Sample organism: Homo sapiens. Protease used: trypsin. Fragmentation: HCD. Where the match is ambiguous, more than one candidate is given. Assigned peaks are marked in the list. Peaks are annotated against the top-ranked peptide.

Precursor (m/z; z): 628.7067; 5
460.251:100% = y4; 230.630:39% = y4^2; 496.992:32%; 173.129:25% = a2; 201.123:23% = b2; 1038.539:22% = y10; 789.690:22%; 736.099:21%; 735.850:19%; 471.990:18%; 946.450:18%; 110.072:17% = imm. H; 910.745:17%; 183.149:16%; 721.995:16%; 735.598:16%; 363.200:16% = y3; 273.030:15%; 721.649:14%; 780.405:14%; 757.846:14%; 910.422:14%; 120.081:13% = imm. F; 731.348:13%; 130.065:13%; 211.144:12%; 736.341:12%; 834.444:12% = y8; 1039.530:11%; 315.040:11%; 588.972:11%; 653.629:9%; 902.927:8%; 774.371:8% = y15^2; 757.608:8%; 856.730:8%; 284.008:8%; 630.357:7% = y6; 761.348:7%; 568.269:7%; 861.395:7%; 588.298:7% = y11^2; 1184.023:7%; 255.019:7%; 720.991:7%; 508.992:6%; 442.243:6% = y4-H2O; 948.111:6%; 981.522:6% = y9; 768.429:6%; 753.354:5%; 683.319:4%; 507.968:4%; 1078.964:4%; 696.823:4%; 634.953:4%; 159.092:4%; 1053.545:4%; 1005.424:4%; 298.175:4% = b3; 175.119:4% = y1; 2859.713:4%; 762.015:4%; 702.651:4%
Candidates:
1. ISPLFGHLDMHSGAQSGPMHGFGFGLPTSR as its M+1 isotope (confidence 50%)
2. ISPLFGHLDMHSGAQ[+0.9840]SGPMHGFGFGLPTSR (confidence 35%)
A deamidated peptide is hard to tell from a heavier isotope of the unmodified one.
Protein: Branched-chain alpha-ketoacid dehydrogenase kinase (BCKDK, O14874); Location: 345-374